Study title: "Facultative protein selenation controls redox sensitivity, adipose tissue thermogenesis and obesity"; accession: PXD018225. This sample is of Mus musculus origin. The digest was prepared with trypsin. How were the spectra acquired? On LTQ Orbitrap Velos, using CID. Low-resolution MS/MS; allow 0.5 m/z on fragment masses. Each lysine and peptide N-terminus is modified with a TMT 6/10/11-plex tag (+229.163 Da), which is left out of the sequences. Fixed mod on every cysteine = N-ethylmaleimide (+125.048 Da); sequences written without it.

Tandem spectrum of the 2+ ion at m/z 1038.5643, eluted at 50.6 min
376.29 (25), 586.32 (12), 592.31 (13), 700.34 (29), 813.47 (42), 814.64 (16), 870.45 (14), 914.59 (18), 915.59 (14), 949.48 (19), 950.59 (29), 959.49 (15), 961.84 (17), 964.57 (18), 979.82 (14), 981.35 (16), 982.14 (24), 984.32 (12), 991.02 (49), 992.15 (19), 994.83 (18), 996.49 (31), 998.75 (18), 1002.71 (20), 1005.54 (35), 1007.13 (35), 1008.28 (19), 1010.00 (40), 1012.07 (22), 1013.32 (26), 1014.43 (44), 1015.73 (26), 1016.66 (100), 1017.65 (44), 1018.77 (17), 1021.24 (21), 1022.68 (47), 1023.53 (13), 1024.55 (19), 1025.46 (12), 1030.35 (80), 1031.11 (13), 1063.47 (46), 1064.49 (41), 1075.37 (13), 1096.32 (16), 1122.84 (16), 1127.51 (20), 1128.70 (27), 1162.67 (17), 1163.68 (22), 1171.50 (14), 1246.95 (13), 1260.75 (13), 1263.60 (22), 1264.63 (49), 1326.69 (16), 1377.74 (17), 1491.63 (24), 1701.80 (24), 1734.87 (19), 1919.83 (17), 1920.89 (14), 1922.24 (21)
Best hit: LNENLTVNGGGWSEK
How sure: firm
Also possible: none found
Mods: only the fixed ones | Precursor mass error: +4.2 ppm | Explained intensity: 25% | From protein: Protein LYRIC (Mtdh, Q80WJ7) | Residues: 274-288 | Measured neutral mass: 2075.114 Da
Ions assigned: 1030.35 precursor-NH3++, 1063.47 y8+, 813.47 b5+, 996.49 b7-NH3+, 700.34 b4+, 376.29 y1+, 1263.60 y10+, 1127.51 b8+, 949.48 y7+, 914.59 b6+, 1162.67 y9+, 814.64 b5+ isotope, 915.59 b6+ isotope, 592.31 y3+, 586.32 b3+